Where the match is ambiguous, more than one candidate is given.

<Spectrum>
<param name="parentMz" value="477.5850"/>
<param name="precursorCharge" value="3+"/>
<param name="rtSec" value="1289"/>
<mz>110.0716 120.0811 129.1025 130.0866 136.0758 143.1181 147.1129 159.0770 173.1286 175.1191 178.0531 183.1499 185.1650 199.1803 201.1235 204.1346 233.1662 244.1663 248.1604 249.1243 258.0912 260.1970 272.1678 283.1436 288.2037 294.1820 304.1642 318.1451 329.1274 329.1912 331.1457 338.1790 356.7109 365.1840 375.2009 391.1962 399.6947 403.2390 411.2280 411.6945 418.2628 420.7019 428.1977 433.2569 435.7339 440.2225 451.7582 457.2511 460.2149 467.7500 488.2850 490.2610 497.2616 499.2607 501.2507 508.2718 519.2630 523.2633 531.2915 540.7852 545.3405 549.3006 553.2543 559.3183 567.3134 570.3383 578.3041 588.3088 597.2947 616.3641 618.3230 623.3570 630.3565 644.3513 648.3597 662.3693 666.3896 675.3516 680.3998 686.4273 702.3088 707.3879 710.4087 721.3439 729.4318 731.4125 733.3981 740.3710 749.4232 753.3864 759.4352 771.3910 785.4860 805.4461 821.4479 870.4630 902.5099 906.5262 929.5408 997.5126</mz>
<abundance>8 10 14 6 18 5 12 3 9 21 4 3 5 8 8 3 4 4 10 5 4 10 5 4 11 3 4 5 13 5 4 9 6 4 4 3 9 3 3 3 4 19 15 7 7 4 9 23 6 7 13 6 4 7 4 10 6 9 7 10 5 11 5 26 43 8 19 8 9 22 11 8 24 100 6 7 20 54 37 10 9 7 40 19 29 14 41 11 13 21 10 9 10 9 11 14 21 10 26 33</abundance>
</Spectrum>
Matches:
1. GHLGSYSVAALAER	good, 90%
Mods: none
Calculated monoisotopic mass: 1429.7314 Da
Precursor error: +1.3 ppm
Intensity explained: 13%
From protein: Threonylcarbamoyladenosine tRNA methylthiotransferase (PPAR00522_LOCUS13107, A0A7S0V8Q1)
Marked peaks: 175.12 y1, 304.16 y2, 375.20 y3, 488.29 y4, 559.32 y5, 630.36 y6, 729.43 y7, 490.26 y9^2+, 702.31 b7, 110.07 H immonium, 136.08 Y immonium

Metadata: The analysed material came from Polytomella sp. SAG 198.80. Sample conditions: strain: SAG 198.80; material: cells; medium: HBP medium with butyrate (1 gC/L); time: exponential growth phase. The sample was digested using trypsin. Acquired on Q Exactive HF.